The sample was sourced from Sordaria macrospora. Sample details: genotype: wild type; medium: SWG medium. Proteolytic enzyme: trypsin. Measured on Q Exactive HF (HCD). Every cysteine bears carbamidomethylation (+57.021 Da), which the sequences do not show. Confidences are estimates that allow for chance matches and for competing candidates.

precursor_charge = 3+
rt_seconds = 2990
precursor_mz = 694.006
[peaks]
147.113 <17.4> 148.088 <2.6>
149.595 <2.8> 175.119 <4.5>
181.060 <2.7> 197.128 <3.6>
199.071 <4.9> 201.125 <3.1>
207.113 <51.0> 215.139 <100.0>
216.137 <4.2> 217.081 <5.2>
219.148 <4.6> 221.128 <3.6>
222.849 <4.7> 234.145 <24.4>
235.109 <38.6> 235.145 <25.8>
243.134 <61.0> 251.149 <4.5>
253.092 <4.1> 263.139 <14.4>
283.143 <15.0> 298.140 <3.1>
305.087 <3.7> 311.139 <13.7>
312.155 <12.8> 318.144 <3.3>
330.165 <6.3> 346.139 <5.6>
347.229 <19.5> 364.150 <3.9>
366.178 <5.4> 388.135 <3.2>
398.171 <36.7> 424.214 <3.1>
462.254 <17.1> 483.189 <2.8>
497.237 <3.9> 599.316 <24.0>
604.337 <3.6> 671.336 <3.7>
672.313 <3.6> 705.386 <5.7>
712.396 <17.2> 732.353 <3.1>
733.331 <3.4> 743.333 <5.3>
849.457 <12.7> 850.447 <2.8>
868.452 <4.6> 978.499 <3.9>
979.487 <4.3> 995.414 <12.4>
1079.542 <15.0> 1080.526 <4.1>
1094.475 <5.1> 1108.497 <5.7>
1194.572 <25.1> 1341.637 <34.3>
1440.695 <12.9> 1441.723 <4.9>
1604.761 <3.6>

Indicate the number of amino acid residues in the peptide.
17 residues.

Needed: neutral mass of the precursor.
2078.996 Da, obtained as 3 × (m/z − 1.00728).

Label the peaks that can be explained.
y1 +K at 147.113; y2 +S at 234.145; y3 +L at 347.229; y4 +D at 462.254; y5 +H at 599.316; y6 +L at 712.396; y7 +H at 849.457; y8 +E at 978.499; y9 +T at 1079.542; y10 +D at 1194.572; y11 +F at 1341.637; y12 +V at 1440.695; b2 +LE at 243.134; b3 +S at 330.165; y2-H2O at 216.137; b3-H2O at 312.155; b12-H2O^2 at 732.353; a2 at 215.139; internal-ES-H2O at 199.071; internal-LS at 201.125; internal-SF-CO at 207.113; internal-ES at 217.081; internal-SF at 235.109; internal-YV-CO at 235.145; internal-HL at 251.149; internal-HD at 253.092; internal-YV at 263.139; internal-FY-CO at 283.143; internal-FY at 311.139; internal-ESF-H2O at 346.139; internal-ESF at 364.150; internal-LHD at 366.178; internal-SFY at 398.171; internal-SFYV at 497.237

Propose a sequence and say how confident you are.
1. LESFYVFDTEHLHDLSK (confidence 99%)

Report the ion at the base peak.
The identity of the m/z 215.139 peak is a2: the first 2 residues (LE), charge 1+, minus CO.